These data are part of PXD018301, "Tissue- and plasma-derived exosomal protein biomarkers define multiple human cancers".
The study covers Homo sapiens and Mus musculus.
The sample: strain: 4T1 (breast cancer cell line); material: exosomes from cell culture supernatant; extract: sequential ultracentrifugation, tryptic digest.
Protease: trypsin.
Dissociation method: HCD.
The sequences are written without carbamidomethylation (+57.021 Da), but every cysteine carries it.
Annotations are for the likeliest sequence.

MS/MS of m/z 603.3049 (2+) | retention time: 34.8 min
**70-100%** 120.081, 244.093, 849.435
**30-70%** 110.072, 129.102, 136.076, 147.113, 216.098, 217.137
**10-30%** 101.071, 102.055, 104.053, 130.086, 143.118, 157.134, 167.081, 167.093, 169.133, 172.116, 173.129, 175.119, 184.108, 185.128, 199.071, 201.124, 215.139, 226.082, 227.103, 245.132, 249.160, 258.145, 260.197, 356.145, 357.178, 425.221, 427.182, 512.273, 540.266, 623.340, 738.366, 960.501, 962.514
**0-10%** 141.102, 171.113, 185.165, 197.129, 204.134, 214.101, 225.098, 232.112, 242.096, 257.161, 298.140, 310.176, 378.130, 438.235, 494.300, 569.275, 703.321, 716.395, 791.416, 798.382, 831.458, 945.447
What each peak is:
ion	m/z
imm E	102.055
y1-H2O	129.102
y1-NH3	130.086
imm Y	136.076
y1	147.113
a2	216.098
b2-H2O	226.082
b2	244.093
y2	310.176
int(PEE)	356.145
b3	357.178
y7++	425.221
int(PEEA)	427.182
y4	494.300
int(PEEAL)	540.266
y5	623.340
y7	849.435
y8	962.514
Interpretation: NEIPEEALYK
Confidence in the match: 99%
PTMs: none
Calculated monoisotopic mass: 1204.5976 Da
Mass error: -1.9 ppm
Bond coverage: 6 of 9
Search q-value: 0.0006
Neutral mass: 1204.595 Da
Order taken from the database: N1-E2, P4-E5, A7-L8